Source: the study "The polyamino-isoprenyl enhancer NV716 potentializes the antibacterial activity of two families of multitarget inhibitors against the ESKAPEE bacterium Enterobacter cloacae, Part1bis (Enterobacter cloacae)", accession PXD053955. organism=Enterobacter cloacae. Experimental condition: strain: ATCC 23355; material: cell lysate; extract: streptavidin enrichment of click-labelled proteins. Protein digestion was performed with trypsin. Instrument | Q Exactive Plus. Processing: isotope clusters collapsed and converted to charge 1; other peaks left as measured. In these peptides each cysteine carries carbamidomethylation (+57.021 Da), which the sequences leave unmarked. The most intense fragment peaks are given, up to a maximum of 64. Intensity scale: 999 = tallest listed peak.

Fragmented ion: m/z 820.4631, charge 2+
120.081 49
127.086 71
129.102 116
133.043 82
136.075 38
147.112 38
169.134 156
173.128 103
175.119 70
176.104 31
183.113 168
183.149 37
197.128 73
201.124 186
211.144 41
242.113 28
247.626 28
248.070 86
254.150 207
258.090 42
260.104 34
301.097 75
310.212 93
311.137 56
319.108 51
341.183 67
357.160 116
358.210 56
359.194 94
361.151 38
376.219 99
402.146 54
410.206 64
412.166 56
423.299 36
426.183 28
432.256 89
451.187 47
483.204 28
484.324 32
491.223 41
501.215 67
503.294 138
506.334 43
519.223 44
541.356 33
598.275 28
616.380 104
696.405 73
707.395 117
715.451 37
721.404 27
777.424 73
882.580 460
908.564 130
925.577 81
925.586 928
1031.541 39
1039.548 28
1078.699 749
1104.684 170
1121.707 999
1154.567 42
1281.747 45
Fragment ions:
- y1-H2O, 129.102
- imm. C(cam), 133.043
- y1, 147.112
- PV-CO internal, 169.134
- a2, 173.128
- b2-H2O, 183.113
- PI-CO internal, 183.149
- PV internal, 197.128
- b2, 201.124
- PI internal, 211.144
- SC internal, 248.070
- b3-H2O, 254.150
- CP internal, 258.090
- ASC-H2O internal, 301.097
- VPI internal, 310.212
- ASC internal, 319.108
- b4-H2O, 341.183
- CPV internal, 357.160
- y3-NH3, 358.210
- b4, 359.194
- PIVI internal, 423.299
- y4, 432.256
- b5-H2O, 501.215
- y5, 503.294
- PVPIV internal, 506.334
- b5, 519.223
- y6, 616.380
- y7, 715.451
- y9-NH3, 908.564
- y9, 925.586
- y11-NH3, 1104.684
- y11, 1121.707
- y12, 1281.747
Suggested sequence: VTASCPVPIVIAGGK(carb)K
P(correct): 90%
Mass error: -0.6 ppm
Matched intensity: 64%
Cleavages seen: 9 of 15
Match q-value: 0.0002
Observed mass: 1638.912 Da
Stretches of unproven order: V1-T2, A3-S4, P6-V7, P8-I9, G13-K15